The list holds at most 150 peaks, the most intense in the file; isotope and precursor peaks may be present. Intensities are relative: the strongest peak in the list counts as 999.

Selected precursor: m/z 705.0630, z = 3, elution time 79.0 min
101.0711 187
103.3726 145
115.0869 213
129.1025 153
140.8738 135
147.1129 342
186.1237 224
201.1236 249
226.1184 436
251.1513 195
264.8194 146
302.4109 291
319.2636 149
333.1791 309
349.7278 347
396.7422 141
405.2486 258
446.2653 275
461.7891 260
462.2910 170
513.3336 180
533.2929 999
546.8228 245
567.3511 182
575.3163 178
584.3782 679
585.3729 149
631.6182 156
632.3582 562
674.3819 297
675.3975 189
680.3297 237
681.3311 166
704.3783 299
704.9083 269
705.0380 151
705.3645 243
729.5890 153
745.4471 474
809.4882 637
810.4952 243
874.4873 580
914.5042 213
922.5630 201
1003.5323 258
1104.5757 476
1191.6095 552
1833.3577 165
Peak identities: y5 533.2929, b5 584.3782, b7 809.4882, y8 874.4873, y6 632.3582, y11 1191.6095, y10 1104.5757, y7 745.4471, int PQ 226.1184, y1 147.1129, y3 333.1791, y4 446.2653, b8^2 461.7891, y9 1003.5323, b7^2 405.2486, int LS 201.1236, b10-H2O^2 546.8228, b7 M+1 810.4952, b8 922.5630, Q immonium 101.0711, b5-NH3 567.3511, b4 513.3336, b8^2 M+1 462.2910, y1-H2O 129.1025
Shortlist:
#1 LTK[+57.0215]IAPQLSTEELVSLGEK - 65%
#2 [+57.0215]-LTKIAPQLSTEELVSLGEK - 10%
#3 none of these - 25%
These differ only in where the modification sits.
Neutral mass: 2112.167 Da

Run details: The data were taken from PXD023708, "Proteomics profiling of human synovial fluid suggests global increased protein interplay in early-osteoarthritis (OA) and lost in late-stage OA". Species: Homo sapiens. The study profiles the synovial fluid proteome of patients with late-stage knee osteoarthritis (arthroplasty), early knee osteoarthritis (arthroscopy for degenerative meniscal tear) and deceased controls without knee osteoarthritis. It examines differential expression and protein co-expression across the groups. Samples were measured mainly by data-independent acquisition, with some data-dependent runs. The sample: material: synovial fluid; clinical group: knee osteoarthritis. The proteins had been digested by trypsin. MS instrument: Q Exactive HF-X | fragmentation: HCD.